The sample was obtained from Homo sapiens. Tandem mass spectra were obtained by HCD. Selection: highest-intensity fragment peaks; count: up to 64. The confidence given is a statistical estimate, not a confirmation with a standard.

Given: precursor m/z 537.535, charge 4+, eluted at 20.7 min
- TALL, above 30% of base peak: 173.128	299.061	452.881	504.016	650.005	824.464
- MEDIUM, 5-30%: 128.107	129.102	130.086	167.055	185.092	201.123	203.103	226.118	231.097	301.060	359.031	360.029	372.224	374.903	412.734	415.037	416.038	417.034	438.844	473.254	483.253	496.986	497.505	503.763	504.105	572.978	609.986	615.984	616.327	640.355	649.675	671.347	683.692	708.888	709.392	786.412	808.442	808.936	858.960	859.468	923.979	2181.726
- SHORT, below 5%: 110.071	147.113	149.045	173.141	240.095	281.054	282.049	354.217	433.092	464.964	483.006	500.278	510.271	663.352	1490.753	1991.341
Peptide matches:
1. VTTETAQHAQGAKPQVQPQK: 99%
Mods: none
Matched intensity: 40%
Backbone bonds with an ion: 10 of 19
From protein: Ferrochelatase, mitochondrial (FECH, P22830)
Precursor neutral mass: 2146.111 Da
Stretches of unproven order: V1-T2, A6-Q7, A9-K13, P14-V16, P18-Q19
Fragment annotation:
| m/z | ion |
|---|---|
| 110.071 | immonium H |
| 129.102 | y1-H2O |
| 130.086 | y1-NH3 |
| 147.113 | y1 |
| 173.128 | a2 |
| 201.123 | b2 |
| 372.224 | y3 |
| 412.734 | y7(2+) |
| 483.253 | y4-NH3 |
| 500.278 | y4 |
| 572.978 | y16(3+) |
| 615.984 | y17(3+) |
| 640.355 | y12(2+) |
| 649.675 | y18(3+) |
| 650.005 | y18(3+) iso1 |
| 708.888 | y13(2+) |
| 709.392 | y13(2+) iso1 |
| 808.442 | y15(2+) |
| 824.464 | y7 |
| 858.960 | y16(2+) |
| 859.468 | y16(2+) iso1 |